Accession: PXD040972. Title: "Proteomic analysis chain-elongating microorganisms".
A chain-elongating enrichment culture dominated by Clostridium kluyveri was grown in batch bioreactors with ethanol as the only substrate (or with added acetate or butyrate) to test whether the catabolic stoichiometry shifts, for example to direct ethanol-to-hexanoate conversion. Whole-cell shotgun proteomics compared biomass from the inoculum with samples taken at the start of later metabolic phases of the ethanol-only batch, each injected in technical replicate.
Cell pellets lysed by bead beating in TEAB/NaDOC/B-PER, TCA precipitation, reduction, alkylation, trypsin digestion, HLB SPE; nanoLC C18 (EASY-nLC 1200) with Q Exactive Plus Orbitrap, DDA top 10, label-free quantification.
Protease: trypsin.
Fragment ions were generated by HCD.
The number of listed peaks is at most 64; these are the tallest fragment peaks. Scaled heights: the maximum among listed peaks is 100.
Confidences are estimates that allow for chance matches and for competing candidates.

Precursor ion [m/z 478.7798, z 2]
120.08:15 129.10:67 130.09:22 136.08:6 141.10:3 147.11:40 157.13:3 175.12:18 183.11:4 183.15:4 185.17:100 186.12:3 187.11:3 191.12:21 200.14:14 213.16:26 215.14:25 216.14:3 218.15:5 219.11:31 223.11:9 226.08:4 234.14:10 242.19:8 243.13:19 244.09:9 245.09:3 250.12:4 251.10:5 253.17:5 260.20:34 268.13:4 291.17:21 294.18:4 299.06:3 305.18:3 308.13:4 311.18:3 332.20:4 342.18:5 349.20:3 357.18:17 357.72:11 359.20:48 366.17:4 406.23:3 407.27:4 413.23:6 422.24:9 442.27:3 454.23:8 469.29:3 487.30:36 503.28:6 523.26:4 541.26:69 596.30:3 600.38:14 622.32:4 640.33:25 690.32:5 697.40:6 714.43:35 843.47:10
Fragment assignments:
m/z 175.12: y_1 +R
m/z 359.20: y_3 +PS
m/z 487.30: y_4 +K
m/z 600.38: y_5 +I
m/z 714.43: y_6 +N
m/z 357.72: y_6++
m/z 843.47: y_7 +E
m/z 422.24: y_7++
m/z 243.13: b_2 +IE
m/z 357.18: b_3 +N
m/z 342.18: y_3-NH3
m/z 469.29: y_4-H2O
m/z 697.40: y_6-NH3
m/z 349.20: y_6-NH3++
m/z 413.23: y_7-H2O++
m/z 291.17: b_5-NH3++
m/z 215.14: a_2
Proposed peptide: IENIKPSR (99%)
Modifications: none
Bond coverage: 6 of 7
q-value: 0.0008
Measured neutral mass: 955.545 Da
Residues whose order the peaks leave open: P6-S7